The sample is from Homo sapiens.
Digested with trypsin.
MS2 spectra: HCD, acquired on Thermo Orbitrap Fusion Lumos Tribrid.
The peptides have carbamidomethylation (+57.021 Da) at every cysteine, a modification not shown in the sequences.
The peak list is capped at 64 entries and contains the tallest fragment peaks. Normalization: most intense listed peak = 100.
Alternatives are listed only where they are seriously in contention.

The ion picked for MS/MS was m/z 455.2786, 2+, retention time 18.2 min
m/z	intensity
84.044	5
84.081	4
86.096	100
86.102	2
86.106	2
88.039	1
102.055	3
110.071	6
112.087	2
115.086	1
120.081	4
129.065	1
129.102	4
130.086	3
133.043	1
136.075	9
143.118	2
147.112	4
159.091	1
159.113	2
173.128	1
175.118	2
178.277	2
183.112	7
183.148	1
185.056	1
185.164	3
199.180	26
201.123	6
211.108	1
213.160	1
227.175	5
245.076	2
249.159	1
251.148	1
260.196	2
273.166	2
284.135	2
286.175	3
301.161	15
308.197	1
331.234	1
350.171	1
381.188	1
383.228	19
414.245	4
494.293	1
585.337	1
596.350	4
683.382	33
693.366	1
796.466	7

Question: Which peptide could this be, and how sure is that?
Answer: ILSGRPPLG [0.98]

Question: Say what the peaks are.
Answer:
ion	m/z
imm(L/I)	86.096
imm(R-NH3)	112.087
int. LS-CO	173.128
int. LS-H2O	183.112
a2	199.180
int. LS	201.123
b2	227.175
y3	286.175
int. SGR	301.161
int. PPL	308.197
y4	383.228
int. LSGR	414.245
y6	596.350
y7	683.382
y8	796.466

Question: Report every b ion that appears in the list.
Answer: b2.

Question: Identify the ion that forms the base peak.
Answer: The peak at m/z 86.096 belongs to imm(L/I), i.e. the immonium ion of leucine or isoleucine.